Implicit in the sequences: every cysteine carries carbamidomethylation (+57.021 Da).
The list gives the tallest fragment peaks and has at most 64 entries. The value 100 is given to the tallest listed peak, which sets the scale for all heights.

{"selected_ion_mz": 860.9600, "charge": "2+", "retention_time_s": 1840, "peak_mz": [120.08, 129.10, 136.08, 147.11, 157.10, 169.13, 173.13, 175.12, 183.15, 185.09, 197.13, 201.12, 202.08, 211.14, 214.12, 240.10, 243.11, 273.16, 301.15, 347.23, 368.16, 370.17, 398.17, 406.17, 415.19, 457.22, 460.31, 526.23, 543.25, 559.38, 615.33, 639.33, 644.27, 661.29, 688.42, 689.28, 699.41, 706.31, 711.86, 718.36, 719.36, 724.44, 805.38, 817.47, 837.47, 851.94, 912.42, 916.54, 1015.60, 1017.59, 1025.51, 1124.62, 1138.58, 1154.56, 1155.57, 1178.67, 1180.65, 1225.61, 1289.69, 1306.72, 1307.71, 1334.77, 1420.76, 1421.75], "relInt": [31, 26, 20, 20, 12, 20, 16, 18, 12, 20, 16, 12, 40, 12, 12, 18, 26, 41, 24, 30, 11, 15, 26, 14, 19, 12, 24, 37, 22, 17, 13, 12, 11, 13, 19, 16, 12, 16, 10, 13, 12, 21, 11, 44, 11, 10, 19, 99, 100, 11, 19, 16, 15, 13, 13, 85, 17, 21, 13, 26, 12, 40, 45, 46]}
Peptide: SGGVNQYVVQ(+0.98)EVLSIK 0.99
Explained intensity: 62%
Protein's organism: Homo sapiens
Observed mass: 1719.905 Da
Assigned peaks:
- 147.11: y1+
- 347.23: y3+
- 460.31: y4+
- 559.38: y5+
- 688.42: y6+
- 817.47: y7+
- 916.54: y8+
- 1015.60: y9+
- 1178.67: y10+
- 1306.72: y11+
- 1420.76: y12+
- 202.08: b3+
- 301.15: b4+
- 415.19: b5+
- 543.25: b6+
- 706.31: b7+
- 805.38: b8+
- 129.10: y1-H2O+
- 1289.69: y11-NH3+
- 398.17: b5-NH3+
- 526.23: b6-NH3+
- 689.28: b7-NH3+
- 273.16: a4+
- 157.10: GV internal
- 173.13: LS-CO internal
- 201.12: LS internal
- 214.12: VN internal
- 243.11: NQ internal
- 406.17: NQY internal
- 136.08: Imm-Y

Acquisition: Biological source: Homo sapiens. Conditions of this sample: run type: fraction series; strain: HEK293; material: cells; fraction: 10. Cleavage enzyme: trypsin. Method used for fragmentation: HCD.